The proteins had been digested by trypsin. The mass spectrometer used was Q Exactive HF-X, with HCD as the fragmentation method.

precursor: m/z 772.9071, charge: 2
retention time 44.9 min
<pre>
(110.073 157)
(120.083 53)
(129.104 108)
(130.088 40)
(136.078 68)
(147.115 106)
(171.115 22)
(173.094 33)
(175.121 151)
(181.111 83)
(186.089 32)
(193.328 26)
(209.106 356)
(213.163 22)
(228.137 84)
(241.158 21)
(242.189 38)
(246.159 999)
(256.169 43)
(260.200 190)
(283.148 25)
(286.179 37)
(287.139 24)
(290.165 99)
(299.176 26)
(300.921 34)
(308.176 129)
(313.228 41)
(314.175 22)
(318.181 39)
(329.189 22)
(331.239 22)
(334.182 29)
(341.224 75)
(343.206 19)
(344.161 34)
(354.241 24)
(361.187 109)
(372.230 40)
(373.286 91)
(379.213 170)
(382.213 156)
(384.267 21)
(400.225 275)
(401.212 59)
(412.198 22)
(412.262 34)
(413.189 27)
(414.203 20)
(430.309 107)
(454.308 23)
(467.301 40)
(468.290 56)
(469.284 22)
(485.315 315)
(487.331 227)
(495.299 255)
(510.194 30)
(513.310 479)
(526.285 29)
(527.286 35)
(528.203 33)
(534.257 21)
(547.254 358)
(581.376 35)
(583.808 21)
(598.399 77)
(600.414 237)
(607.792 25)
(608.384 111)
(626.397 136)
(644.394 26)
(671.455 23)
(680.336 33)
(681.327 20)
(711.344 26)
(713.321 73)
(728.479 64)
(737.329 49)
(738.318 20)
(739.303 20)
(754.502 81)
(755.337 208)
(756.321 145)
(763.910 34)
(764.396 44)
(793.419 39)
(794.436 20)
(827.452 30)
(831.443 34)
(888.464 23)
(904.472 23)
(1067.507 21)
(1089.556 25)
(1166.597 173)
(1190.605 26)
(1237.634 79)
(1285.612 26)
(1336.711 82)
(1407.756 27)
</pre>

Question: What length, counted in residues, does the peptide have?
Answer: Residues: 14.

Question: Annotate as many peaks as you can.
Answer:
m/z 147.115: y_1 +K
m/z 260.200: y_2 +I
m/z 331.239: y_3 +A
m/z 1166.597: y_10
m/z 583.808: y_10++
m/z 1237.634: y_11 +A
m/z 1336.711: y_12 +V
m/z 1407.756: y_13 +A
m/z 209.106: b_2 +HA
m/z 308.176: b_3 +V
m/z 379.213: b_4 +A
m/z 1067.507: b_10
m/z 534.257: b_10++
m/z 607.792: b_11++ +F
m/z 1285.612: b_12 +A
m/z 129.104: y_1-H2O
m/z 130.088: y_1-NH3
m/z 242.189: y_2-H2O
m/z 313.228: y_3-H2O
m/z 904.472: y_8-H2O
m/z 290.165: b_3-H2O
m/z 181.111: a_2
m/z 763.910: precursor-H2O++
m/z 764.396: precursor-NH3++
m/z 110.073: Imm-H
m/z 120.083: Imm-F

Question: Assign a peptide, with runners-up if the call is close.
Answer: HAVAPFESNNFAIK (secure)

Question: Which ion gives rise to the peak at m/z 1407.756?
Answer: Ion y_13 is the peak at m/z 1407.756: the last 13 residues (AVAPFESNNFAIK), charge 1+.

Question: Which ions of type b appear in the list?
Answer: b2, b3, b4, b10, b11 and b12.

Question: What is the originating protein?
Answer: acylphosphatase (C122C_0998, A0A9Q3SZB5, Leuconostoc gasicomitatum), residues 77 to 90.